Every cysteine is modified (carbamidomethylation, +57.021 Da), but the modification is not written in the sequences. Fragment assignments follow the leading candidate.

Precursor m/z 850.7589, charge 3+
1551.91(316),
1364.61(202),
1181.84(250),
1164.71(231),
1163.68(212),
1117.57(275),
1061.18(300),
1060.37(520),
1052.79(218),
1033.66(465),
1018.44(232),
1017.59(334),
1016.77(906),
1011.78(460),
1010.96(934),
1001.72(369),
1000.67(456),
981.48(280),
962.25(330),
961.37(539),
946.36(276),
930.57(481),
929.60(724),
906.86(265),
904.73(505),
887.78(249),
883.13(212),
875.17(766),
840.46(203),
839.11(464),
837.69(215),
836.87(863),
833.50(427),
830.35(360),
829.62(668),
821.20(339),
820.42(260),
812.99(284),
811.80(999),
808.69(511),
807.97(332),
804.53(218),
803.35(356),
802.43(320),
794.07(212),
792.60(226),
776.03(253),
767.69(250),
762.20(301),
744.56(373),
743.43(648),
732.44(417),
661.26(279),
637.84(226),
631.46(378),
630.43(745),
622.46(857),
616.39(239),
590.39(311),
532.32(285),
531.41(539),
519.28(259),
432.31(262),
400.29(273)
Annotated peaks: {"y4": 432.31, "b4": 519.28, "y5": 531.41, "b5": 590.39, "y11^2+": 622.46, "y6": 630.43, "y6 isotope": 631.46, "b6": 661.26, "b7": 732.44, "y7": 743.43, "y7 isotope": 744.56, "b15^2+": 776.03, "b16^2+": 811.80, "b17^2+": 904.73, "y8": 929.60, "y8 isotope": 930.57, "b18^2+": 961.37, "y19^2+": 981.48, "y9": 1000.67, "y9 isotope": 1001.72, "b19^2+": 1010.96, "y20^2+": 1016.77, "b20^2+": 1060.37, "b11": 1163.68, "b14": 1364.61}
Match: (carb)-EQFAAAAAGRFGSGWAWLVVNNGK - highly likely, 85%; none of these - less likely, 15%
Mods: carbamylation on the N-terminus; Calculated monoisotopic mass: 2549.2564 Da; Precursor mass error: -0.6 ppm; Matched intensity: 49%; Bond coverage: 13 of 23; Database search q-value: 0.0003; From protein: Superoxide dismutase [Mn] (sodA, P54375); Residues: 117-140; Organism: Bacillus subtilis; Order not fixed by the main ion series: E1-A4, A8-F11, G12-S13, N21-K24

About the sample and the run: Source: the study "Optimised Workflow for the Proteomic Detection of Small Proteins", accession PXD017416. The origin of the sample is Bacillus subtilis subsp. subtilis str. 168. The sample: strain: 168 trp+; material: cells; extract: Lys-C digest; method: LTQ Orbitrap Elite, CID. The experiment used CID for fragmentation. Low-resolution MS/MS; allow 0.5 m/z on fragment masses.